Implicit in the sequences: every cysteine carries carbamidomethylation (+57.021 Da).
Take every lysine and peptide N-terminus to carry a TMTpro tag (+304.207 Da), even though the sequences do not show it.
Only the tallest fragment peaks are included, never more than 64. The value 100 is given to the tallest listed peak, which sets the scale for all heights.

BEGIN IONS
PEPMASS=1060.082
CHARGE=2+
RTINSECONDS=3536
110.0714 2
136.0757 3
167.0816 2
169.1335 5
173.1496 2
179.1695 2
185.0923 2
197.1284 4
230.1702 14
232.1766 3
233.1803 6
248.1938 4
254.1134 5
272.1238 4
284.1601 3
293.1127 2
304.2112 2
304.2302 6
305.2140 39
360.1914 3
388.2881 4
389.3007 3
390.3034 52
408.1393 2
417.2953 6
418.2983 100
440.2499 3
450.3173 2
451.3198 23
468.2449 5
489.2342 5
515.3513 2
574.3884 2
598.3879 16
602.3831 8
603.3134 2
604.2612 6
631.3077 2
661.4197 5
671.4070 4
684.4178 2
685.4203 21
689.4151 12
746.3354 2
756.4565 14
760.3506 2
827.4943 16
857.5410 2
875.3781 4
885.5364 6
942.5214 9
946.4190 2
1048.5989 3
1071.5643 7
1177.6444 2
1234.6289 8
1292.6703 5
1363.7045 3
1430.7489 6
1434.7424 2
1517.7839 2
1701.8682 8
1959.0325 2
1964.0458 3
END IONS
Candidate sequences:
* LPSSPVYEDAASFK 99%
PTMs: only the fixed ones | Explained intensity: 85% | Protein: Src substrate cortactin (CTTN, Q14247) | Protein's organism: Homo sapiens | Order not shown by the fragments: P5-V6
Marked peaks:
136.0757: imm(Y)
167.0816: PS-18 internal
169.1335: PV-28 internal
185.0923: PS internal
197.1284: PV internal
254.1134: PSS-18 internal
272.1238: PSS internal
284.1601: SPV internal
293.1127: YE internal
305.2140: tag ion
360.1914: PVY internal
390.3034: a1
408.1393: YED internal
418.2983: b1
451.3198: y1
468.2449: PSSPV internal
489.2342: PVYE internal
515.3513: b2
574.3884: a3
598.3879: y2
602.3831: b3
604.2612: PVYED internal
631.3077: PSSPVY internal
661.4197: a4
671.4070: b4-18
685.4203: y3
689.4151: b4
756.4565: y4
827.4943: y5
857.5410: a6
885.5364: b6
942.5214: y6
1048.5989: b7
1071.5643: y7
1177.6444: b8
1234.6289: y8
1292.6703: b9
1363.7045: b10
1430.7489: y10
1434.7424: b11
1517.7839: y11
1701.8682: y13

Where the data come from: Species sampled: Homo sapiens. Time-resolved IMPRINTS-CETSA (thermal shift proteomics) study of PC3 prostate cancer cells treated with 1 mM gemfibrozil, to find proteins whose thermal stability changes over time after treatment. DMSO control and four treatment times (30 min, 2 h, 6 h, 12 h) in three biological replicates were TMT16-multiplexed per heating temperature and fractionated before LC-MS. Experimental condition: strain: PC3; fraction: 12. The enzyme used for digestion was trypsin. Data were collected with HCD fragmentation on Q Exactive.